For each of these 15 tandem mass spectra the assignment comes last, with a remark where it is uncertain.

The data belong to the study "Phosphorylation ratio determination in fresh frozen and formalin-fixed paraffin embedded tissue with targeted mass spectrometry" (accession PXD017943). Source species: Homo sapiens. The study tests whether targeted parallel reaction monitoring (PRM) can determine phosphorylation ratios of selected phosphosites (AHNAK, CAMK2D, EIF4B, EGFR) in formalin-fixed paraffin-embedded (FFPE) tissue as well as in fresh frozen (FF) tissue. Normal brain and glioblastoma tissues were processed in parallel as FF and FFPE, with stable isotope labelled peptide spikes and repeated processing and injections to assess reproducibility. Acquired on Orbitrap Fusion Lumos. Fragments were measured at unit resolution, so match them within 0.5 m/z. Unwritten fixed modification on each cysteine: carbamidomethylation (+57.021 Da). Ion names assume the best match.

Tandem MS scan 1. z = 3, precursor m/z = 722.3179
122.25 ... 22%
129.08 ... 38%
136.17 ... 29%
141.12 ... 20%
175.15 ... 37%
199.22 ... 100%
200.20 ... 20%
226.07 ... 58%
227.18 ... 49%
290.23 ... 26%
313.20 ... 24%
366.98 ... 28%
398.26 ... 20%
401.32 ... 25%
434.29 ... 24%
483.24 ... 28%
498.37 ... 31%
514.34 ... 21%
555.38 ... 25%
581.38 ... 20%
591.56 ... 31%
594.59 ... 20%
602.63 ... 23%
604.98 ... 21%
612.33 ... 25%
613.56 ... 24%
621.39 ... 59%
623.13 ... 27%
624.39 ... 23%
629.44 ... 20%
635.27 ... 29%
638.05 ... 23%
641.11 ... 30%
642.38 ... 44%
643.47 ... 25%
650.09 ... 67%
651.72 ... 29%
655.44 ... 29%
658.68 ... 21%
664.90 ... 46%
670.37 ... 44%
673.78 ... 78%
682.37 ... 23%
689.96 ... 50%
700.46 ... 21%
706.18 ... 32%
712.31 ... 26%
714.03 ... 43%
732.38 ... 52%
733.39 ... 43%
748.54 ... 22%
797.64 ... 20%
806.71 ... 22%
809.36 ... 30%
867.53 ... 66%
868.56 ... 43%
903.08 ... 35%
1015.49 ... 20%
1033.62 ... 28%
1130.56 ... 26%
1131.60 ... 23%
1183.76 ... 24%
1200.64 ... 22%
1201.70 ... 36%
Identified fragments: 175.15 y1 | 290.23 y2 | 635.27 y5 | 732.38 y6 | 366.98 y6^2+ | 1130.56 y10 | 650.09 y12^2+ | 714.03 y13^2+ | 555.38 b6 | 642.38 b7 | 867.53 b9 | 809.36 b17^2+ | 664.90 y13-H3PO4^2+ | 624.39 b7-H2O | 581.38 b13-H2O^2+ | 199.22 a2 | 401.32 y7-H3PO4^2+ or y3-H2O | 689.96 p-H3PO4^3+ | 868.56 b9 iso1 | 1131.60 y10 iso1
Peptide matches:
- LIAGAESPQPASGSS[Phospho]PSEEDR, 0.85
- LIAGAESPQPASGS[Phospho]SPSEEDR, 0.10
- LIAGAESPQPAS[Phospho]GSSPSEEDR, 0.05
Calculated monoisotopic mass: 2163.9321 Da | Cleavages seen: 10 of 20

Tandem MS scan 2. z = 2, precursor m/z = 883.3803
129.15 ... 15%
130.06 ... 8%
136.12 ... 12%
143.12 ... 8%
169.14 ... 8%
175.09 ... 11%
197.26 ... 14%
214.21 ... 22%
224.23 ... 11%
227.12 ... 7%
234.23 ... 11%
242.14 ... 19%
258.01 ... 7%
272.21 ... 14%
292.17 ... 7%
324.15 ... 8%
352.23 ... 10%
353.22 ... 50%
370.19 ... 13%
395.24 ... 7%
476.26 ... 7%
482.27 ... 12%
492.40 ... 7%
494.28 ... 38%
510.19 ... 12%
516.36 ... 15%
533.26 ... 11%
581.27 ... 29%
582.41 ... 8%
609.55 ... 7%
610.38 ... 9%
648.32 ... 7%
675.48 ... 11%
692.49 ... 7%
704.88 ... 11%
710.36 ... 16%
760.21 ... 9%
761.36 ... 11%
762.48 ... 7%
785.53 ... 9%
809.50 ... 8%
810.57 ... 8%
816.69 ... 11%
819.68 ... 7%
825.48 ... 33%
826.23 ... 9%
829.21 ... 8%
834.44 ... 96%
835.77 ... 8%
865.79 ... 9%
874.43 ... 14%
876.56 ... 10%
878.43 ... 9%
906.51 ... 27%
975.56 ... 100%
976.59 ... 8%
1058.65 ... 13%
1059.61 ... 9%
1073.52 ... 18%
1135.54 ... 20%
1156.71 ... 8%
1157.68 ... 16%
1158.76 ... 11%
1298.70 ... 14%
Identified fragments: 234.23 y2 | 494.28 y4 | 581.27 y5 | 710.36 y6 | 809.50 y7 | 1073.52 y9 | 819.68 y13^2+ | 242.14 b2 | 370.19 b3 | 533.26 b4 | 129.15 y1-H2O | 476.26 y4-H2O | 878.43 y8-H3PO4 | 975.56 y9-H3PO4 | 1135.54 y10-H3PO4 | 1298.70 y11-H3PO4 | 224.23 b2-H2O | 352.23 b3-H2O | 353.22 b3-NH3 | 516.36 b4-NH3 | 214.21 a2 | 834.44 p-H3PO4^2+ | 874.43 p-H2O^2+ | 136.12 immonium Y | 582.41 y5 iso1 | 976.59 y9-H3PO4 iso1
Peptide matches:
- QLQYCPS[Phospho]VESPYSK, 0.99
Calculated monoisotopic mass: 1764.7430 Da | Cleavages seen: 10 of 13

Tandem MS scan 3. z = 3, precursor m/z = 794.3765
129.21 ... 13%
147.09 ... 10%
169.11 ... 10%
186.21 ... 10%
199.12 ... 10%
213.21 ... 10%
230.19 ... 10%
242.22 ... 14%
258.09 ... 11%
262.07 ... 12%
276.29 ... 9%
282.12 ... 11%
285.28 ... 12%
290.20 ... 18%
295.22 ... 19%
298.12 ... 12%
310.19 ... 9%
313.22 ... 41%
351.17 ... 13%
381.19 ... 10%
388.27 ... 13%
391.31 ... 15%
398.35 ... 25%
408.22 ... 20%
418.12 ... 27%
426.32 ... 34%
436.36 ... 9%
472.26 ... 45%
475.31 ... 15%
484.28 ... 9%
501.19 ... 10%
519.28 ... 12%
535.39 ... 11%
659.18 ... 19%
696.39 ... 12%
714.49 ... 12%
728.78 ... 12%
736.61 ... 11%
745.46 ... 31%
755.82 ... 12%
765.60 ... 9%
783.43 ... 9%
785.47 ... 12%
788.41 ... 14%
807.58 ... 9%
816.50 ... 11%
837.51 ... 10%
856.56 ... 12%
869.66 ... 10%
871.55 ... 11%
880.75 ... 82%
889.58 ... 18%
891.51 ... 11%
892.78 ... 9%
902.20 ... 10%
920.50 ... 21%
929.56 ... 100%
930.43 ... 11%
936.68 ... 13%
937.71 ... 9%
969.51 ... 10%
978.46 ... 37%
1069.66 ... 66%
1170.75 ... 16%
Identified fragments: 147.09 y1 | 388.27 y3 | 783.43 y6 | 484.28 y8^2+ | 978.46 y17^2+ | 242.22 b3 | 313.22 b4 | 426.32 b5 | 856.56 b17^2+ | 129.21 y1-H2O | 869.66 y8-H3PO4 | 295.22 b4-H2O | 408.22 b5-H2O | 889.58 b10-H2O | 659.18 b14-H3PO4^2+ | 807.58 b17-H3PO4^2+ | 929.56 y17-H3PO4^2+ or y16^2+
Peptide matches:
- SGPALPPEGTLARS[Phospho]PSIDS[Phospho]IQK, 0.60
- SGPALPPEGTLARS[Phospho]PS[Phospho]IDSIQK, 0.20
- SGPALPPEGT[Phospho]LARSPSIDS[Phospho]IQK, 0.10
- SGPALPPEGTLARSPS[Phospho]IDS[Phospho]IQK, 0.05

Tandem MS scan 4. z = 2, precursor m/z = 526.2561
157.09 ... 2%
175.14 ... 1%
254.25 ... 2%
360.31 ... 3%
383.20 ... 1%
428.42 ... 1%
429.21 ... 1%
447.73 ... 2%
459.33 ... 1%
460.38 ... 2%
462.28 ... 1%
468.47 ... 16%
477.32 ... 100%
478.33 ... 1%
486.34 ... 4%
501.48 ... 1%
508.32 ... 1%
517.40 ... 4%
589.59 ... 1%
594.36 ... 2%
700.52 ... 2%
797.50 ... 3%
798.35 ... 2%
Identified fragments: no assignments
Peptide matches: unassigned

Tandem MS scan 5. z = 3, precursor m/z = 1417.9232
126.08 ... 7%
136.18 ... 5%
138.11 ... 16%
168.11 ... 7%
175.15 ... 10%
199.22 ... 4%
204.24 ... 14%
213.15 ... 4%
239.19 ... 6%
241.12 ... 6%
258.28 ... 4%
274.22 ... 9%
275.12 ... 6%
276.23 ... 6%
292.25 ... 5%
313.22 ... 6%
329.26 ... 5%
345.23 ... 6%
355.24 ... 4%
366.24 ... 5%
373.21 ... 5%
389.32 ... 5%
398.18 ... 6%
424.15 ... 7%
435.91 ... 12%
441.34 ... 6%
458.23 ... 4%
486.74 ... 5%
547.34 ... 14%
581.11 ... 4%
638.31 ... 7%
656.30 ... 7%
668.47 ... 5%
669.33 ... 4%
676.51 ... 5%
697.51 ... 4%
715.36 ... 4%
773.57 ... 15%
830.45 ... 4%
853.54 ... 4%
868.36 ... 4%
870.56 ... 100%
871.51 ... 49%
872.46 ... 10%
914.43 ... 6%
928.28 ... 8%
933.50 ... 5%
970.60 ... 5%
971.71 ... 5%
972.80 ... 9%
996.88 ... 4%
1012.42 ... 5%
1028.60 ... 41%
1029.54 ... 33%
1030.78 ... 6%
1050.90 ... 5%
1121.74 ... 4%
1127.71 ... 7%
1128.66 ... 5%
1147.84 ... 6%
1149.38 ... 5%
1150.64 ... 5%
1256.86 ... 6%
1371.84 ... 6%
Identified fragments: 175.15 y1 | 389.32 y3 | 547.34 y5 | 274.22 y5^2+ | 676.51 y6 | 773.57 y7 | 870.56 y8 | 435.91 y8^2+ | 971.71 y9 | 1028.60 y10 | 1127.71 y11 | 1371.84 y13 | 972.80 y18^2+ | 239.19 b2 | 928.28 b7 | 258.28 y2-H2O | 853.54 y8-NH3 | 715.36 b6-H3PO4 | 830.45 b7-H3PO4 | 136.18 immonium Y | 871.51 y8 iso1 | 1029.54 y10 iso1 | 1128.66 y11 iso1
Peptide matches:
- HTS[Phospho]DYEDTDTEGGAYTDQELDETLNDEVGTPPESAITR, 0.55
- HTSDYEDTDTEGGAYTDQELDET[Phospho]LNDEVGTPPESAITR, 0.15
- HTSDYEDT[Phospho]DTEGGAYTDQELDETLNDEVGTPPESAITR, 0.10
- HT[Phospho]SDYEDTDTEGGAYTDQELDETLNDEVGTPPESAITR, 0.05
- something unlisted, 0.15

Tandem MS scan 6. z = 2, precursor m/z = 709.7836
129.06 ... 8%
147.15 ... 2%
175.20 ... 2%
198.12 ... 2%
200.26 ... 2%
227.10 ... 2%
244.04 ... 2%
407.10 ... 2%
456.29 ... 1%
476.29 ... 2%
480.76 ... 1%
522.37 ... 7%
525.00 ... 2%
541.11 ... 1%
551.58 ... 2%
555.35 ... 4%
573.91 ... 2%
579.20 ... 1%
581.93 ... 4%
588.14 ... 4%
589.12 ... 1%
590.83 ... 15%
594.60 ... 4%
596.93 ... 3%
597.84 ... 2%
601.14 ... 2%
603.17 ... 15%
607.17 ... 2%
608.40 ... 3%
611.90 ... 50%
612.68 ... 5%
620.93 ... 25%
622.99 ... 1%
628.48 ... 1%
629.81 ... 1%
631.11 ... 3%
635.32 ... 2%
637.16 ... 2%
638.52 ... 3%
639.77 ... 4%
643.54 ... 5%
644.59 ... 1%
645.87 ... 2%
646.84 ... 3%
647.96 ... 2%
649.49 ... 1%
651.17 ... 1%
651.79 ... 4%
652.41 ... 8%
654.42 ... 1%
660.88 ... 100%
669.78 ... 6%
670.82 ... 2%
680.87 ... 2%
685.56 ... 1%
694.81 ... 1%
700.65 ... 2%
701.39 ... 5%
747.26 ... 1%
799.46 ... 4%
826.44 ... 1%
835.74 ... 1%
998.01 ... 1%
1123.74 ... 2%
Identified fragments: 175.20 y1 | 522.37 y4 | 588.14 y8^2+ | 476.29 b4-H3PO4 | 799.46 b6-H3PO4 | 660.88 p-H3PO4^2+
Peptide matches:
- SRYS[Phospho]RS[Phospho]PYSR, 0.95
Calculated monoisotopic mass: 1417.5541 Da | Cleavages seen: 3 of 9

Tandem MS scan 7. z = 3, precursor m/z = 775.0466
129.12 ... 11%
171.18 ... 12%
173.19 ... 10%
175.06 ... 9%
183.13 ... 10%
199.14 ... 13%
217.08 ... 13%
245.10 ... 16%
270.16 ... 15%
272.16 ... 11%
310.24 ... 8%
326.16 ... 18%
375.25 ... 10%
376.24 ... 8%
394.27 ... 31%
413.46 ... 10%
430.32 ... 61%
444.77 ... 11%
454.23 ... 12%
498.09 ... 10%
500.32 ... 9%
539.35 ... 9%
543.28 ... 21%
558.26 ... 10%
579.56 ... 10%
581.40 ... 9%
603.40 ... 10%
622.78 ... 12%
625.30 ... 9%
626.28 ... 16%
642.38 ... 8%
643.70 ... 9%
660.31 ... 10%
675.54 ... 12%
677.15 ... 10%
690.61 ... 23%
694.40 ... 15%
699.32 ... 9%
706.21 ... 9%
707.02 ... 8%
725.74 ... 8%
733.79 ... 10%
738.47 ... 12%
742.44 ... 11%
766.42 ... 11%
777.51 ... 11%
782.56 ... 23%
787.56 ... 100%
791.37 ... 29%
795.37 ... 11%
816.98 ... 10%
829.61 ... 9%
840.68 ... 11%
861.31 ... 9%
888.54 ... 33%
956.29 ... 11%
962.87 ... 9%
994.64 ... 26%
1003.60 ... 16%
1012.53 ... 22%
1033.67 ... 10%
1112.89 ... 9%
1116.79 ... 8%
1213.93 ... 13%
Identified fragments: 430.32 y4 | 543.28 y5 | 690.61 y6 | 787.56 y7 | 394.27 y7^2+ | 888.54 y8 | 1003.60 y9 | 1116.79 y10 | 694.40 y13^2+ | 791.37 y15^2+ | 375.25 b4 | 1012.53 b11-H3PO4 | 175.06 b2 or y1
Peptide matches:
- SSLSSLS[Phospho]PPSSPLDTPFLPASR, 0.60
- SSLSSLSPPSS[Phospho]PLDTPFLPASR, 0.15
- SSLSS[Phospho]LSPPSSPLDTPFLPASR, 0.10
- SSLSSLSPPS[Phospho]SPLDTPFLPASR, 0.05

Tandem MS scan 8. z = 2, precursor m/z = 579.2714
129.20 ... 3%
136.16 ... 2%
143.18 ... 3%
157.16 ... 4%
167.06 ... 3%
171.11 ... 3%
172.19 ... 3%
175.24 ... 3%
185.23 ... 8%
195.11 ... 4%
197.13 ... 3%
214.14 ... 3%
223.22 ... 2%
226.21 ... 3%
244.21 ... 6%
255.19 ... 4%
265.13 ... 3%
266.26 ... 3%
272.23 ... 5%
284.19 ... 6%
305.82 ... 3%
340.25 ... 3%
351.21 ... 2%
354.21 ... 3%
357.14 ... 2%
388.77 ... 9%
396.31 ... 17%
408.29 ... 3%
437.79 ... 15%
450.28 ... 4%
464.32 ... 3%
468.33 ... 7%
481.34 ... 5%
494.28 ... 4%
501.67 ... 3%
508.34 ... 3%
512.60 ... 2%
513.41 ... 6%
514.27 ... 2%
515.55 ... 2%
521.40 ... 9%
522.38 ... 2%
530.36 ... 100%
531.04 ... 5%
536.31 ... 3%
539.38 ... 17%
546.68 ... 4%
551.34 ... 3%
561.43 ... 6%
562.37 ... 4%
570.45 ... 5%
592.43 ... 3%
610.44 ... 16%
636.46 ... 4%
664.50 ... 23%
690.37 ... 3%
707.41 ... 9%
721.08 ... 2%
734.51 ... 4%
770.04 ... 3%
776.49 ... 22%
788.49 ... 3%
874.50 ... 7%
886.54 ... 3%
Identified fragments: 175.24 y1 | 272.23 y2 | 513.41 y5 | 610.44 y6 | 874.50 y8 | 437.79 y8^2+ | 185.23 b2 | 284.19 b3 | 886.54 b9 | 255.19 y2-NH3 | 592.43 y6-H2O | 776.49 y8-H3PO4 | 388.77 y8-H3PO4^2+ | 450.28 b5-H3PO4 | 788.49 b9-H3PO4 | 530.36 p-H3PO4^2+ | 514.27 y5 iso1
Peptide matches:
- SPVPS[Phospho]PPGSPR, 0.98
Calculated monoisotopic mass: 1156.5278 Da | Cleavages seen: 6 of 10

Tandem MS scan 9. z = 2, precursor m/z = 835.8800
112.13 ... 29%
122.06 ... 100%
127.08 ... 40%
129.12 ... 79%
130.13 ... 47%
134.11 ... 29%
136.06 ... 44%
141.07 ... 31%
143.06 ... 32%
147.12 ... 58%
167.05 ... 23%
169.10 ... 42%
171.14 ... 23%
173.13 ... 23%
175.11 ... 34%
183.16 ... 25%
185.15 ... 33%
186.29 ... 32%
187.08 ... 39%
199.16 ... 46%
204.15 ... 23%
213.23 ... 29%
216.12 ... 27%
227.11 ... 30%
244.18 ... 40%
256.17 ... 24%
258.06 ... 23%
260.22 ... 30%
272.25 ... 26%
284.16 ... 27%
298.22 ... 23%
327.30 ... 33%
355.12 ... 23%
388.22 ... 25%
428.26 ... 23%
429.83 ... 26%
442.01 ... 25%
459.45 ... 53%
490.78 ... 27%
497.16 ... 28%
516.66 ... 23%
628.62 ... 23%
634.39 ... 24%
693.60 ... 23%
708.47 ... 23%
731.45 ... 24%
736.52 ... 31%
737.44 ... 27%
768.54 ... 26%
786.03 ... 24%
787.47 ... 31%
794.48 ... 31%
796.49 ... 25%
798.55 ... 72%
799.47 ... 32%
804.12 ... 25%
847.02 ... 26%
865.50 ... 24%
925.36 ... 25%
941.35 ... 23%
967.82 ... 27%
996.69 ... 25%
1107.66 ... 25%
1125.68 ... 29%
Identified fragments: 147.12 y1 | 260.22 y2 | 388.22 y3 | 459.45 y4 | 798.55 y7 | 187.08 b2 | 129.12 y1-H2O | 996.69 y9-H3PO4 | 1125.68 y10-H3PO4 | 169.10 b2-H2O | 256.17 b3-H2O | 799.47 y7 iso1
Peptide matches:
- VSSSSES[Phospho]EPELAQLK, 0.55
- VSSSS[Phospho]ESEPELAQLK, 0.20
- VSSS[Phospho]SESEPELAQLK, 0.10
- VSS[Phospho]SSESEPELAQLK, 0.10

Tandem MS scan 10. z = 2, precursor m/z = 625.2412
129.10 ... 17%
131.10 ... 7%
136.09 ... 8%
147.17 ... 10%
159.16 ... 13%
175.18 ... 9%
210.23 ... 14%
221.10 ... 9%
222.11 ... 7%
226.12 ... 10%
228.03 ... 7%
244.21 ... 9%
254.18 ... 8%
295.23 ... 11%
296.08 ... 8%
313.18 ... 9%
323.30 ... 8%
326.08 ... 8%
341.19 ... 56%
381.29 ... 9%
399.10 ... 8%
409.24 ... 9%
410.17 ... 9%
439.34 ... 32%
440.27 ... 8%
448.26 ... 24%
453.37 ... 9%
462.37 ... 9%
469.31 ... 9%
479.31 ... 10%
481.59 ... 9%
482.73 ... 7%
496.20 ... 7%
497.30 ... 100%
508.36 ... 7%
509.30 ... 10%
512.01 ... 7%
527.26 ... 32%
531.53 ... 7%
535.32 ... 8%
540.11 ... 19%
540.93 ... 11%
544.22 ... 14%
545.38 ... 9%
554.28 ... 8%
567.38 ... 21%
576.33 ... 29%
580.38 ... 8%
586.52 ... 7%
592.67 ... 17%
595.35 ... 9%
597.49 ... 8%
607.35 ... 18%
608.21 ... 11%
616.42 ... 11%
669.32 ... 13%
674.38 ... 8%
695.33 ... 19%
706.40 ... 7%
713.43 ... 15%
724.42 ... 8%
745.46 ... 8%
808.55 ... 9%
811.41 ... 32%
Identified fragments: 147.17 y1 | 244.21 y2 | 508.36 y4 | 595.35 y5 | 811.41 y7 | 159.16 b2 | 326.08 b3 | 439.34 b4 | 323.30 y3-H2O | 497.30 y5-H3PO4 | 706.40 y6-H2O | 713.43 y7-H3PO4 | 228.03 b3-H3PO4 | 131.10 a2 | 341.19 y3 or b4-H3PO4 | 724.42 y6 or b7-H2O | 576.33 p-H3PO4^2+ | 616.42 p-H2O^2+ | 440.27 b4 iso1
Peptide matches:
- ASS[Phospho]LSESS[Phospho]PPK, 0.80
- AS[Phospho]SLSESS[Phospho]PPK, 0.15

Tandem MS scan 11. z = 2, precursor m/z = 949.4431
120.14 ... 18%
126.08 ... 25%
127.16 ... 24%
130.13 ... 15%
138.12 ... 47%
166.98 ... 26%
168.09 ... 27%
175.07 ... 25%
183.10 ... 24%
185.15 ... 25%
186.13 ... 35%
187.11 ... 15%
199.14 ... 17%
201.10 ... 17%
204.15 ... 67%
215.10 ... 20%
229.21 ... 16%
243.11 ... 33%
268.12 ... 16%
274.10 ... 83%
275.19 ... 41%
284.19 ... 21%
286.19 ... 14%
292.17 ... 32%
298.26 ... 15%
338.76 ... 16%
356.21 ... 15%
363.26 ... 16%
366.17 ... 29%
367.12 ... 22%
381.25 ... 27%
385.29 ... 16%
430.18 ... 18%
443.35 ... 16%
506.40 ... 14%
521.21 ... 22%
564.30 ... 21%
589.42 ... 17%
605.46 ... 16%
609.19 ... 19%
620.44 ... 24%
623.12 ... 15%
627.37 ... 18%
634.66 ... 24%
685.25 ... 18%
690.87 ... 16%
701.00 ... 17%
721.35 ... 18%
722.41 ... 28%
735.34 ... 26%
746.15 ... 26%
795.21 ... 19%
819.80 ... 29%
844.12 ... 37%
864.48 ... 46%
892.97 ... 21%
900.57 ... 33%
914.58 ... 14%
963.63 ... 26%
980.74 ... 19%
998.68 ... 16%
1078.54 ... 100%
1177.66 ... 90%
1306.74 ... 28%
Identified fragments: 175.07 y1 | 521.21 y5 | 620.44 y6 | 735.34 y7 | 864.48 y8 | 963.63 y9 | 1078.54 y10 | 1177.66 y11 | 589.42 y11^2+ | 1306.74 y12 | 892.97 y16^2+ | 298.26 b3 | 721.35 b6 | 844.12 y16-H3PO4^2+ | 381.25 b4-H3PO4 | 722.41 b7-H3PO4 | 183.10 a2 | 564.30 a5 | 900.57 p-H3PO4^2+
Peptide matches:
- IPST[Phospho]LEVDVEDVTASSR, 0.85
- IPS[Phospho]TLEVDVEDVTASSR, 0.10
Calculated monoisotopic mass: 1896.8718 Da | Cleavages seen: 11 of 16

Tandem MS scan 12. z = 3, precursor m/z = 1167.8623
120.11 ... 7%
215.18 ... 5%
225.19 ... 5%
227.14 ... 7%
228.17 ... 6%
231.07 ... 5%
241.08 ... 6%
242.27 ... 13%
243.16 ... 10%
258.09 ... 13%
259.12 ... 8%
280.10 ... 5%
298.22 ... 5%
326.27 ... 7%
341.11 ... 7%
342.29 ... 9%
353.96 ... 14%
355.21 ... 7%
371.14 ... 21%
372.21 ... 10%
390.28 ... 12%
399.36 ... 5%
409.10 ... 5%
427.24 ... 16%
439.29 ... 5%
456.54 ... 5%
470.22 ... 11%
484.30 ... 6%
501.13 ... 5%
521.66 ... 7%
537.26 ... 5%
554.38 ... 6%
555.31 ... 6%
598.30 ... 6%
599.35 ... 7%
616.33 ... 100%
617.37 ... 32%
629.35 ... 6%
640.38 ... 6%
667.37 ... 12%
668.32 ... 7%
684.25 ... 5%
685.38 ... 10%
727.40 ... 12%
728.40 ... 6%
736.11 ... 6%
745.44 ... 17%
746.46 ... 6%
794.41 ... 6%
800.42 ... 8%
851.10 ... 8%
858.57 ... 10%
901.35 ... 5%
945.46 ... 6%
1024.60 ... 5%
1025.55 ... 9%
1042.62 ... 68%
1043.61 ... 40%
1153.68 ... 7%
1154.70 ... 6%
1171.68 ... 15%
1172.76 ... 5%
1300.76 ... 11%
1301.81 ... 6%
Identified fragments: no assignments
Peptide matches: no confident match

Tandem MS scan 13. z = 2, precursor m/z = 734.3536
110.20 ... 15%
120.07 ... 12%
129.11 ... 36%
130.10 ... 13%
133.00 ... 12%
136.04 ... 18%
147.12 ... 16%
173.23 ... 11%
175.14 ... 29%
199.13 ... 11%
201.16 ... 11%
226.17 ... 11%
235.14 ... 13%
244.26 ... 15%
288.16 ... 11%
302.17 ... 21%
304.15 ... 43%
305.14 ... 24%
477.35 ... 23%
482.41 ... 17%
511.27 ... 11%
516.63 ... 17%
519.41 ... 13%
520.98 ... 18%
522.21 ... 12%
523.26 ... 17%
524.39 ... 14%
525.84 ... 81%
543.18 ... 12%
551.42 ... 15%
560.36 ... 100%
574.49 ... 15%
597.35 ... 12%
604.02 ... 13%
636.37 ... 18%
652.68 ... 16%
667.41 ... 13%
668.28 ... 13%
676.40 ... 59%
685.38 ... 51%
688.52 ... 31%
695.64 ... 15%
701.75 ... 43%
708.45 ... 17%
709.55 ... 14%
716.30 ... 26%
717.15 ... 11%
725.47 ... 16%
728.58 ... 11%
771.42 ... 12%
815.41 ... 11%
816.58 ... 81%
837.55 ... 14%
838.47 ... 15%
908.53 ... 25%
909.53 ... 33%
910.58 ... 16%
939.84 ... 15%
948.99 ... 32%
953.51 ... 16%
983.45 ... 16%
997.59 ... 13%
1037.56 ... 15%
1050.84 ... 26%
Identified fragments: 175.14 y1 | 288.16 y2 | 688.52 y6 | 816.58 y7 | 953.51 y8 | 477.35 y8^2+ | 1050.84 y9 | 525.84 y9^2+ | 560.36 y10-H3PO4^2+ | 685.38 p-H3PO4^2+ | 725.47 p-H2O^2+ | 110.20 immonium H
Peptide matches:
- YSS[Phospho]PHQSLLSIR, 0.90
- YS[Phospho]SPHQSLLSIR, 0.05
Calculated monoisotopic mass: 1466.6919 Da | Cleavages seen: 6 of 11

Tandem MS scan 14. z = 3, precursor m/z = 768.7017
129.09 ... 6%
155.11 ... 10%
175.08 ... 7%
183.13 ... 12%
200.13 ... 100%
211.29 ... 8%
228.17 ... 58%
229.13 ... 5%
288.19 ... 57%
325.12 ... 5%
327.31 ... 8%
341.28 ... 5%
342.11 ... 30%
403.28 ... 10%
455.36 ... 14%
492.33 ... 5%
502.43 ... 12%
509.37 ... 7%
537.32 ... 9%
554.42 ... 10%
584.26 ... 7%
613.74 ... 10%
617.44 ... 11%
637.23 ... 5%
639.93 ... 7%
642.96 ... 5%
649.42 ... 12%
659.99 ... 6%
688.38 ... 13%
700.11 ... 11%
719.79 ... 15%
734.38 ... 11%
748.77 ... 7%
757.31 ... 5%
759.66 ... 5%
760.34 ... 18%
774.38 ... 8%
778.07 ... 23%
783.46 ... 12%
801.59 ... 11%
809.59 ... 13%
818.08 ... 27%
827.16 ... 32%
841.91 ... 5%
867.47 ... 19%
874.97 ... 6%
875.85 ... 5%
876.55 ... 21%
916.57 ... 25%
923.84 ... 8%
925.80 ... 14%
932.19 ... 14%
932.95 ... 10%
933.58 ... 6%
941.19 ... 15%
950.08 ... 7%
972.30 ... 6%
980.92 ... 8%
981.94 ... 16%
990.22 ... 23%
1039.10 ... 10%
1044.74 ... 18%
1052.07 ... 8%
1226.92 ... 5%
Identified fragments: 175.08 y1 | 288.19 y2 | 403.28 y3 | 502.43 y4 | 617.44 y5 | 688.38 y6 | 801.59 y7 | 916.57 y8 | 1044.74 y9 | 925.80 y16^2+ | 981.94 y17^2+ | 1039.10 y18^2+ | 228.17 b2 | 342.11 b3 | 455.36 b4 | 554.42 b5 | 1226.92 y11-H3PO4 | 700.11 y13-H3PO4^2+ | 827.16 y15-H3PO4^2+ | 990.22 y18-H3PO4^2+ | 211.29 b2-NH3 | 325.12 b3-NH3 | 537.32 b5-NH3 | 760.34 b14-H3PO4^2+ | 200.13 a2 | 783.46 y7-H2O or y14-H3PO4^2+
Peptide matches:
- NLNLVSS[Phospho]TAS[Phospho]IKDLADVDLR, 0.70
- NLNLVS[Phospho]STAS[Phospho]IKDLADVDLR, 0.15
- NLNLVSST[Phospho]AS[Phospho]IKDLADVDLR, 0.05

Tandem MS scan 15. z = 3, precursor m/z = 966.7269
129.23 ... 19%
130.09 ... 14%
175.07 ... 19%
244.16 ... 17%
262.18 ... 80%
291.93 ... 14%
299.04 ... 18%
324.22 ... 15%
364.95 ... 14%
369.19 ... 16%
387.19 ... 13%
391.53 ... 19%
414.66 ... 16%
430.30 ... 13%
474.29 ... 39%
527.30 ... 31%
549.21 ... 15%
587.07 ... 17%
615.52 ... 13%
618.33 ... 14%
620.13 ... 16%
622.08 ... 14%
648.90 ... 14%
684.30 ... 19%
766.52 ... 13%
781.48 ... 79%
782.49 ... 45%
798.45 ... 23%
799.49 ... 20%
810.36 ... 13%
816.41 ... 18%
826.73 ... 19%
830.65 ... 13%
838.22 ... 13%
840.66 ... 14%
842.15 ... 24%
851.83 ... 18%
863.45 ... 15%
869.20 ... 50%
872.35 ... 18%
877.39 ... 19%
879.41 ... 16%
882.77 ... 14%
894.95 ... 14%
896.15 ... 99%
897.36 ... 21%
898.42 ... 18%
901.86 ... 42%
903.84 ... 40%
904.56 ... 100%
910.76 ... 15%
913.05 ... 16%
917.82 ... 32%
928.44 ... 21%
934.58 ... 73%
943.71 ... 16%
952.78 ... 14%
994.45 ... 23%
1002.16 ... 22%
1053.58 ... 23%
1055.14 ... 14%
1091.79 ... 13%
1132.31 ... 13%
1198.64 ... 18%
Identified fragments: 175.07 y1 | 262.18 y2 | 474.29 y4 | 781.48 y7 | 1053.58 y10 | 527.30 y10^2+ | 903.84 y19^2+ | 766.52 b12^2+ | 244.16 y2-H2O | 549.21 b4-H3PO4 | 324.22 b2 or b4^2+ | 684.30 y6 or y14^2+ | 782.49 y7 iso1
Peptide matches:
- S[Phospho]RS[Phospho]RS[Phospho]PT[Phospho]PPSSAGLGSNSAPPIPDSR, 0.25
- S[Phospho]RSRS[Phospho]PT[Phospho]PPS[Phospho]SAGLGSNSAPPIPDSR, 0.10
- S[Phospho]RSRS[Phospho]PT[Phospho]PPSS[Phospho]AGLGSNSAPPIPDSR, 0.10
- S[Phospho]RS[Phospho]RS[Phospho]PTPPS[Phospho]SAGLGSNSAPPIPDSR, 0.05
- something unlisted, 0.50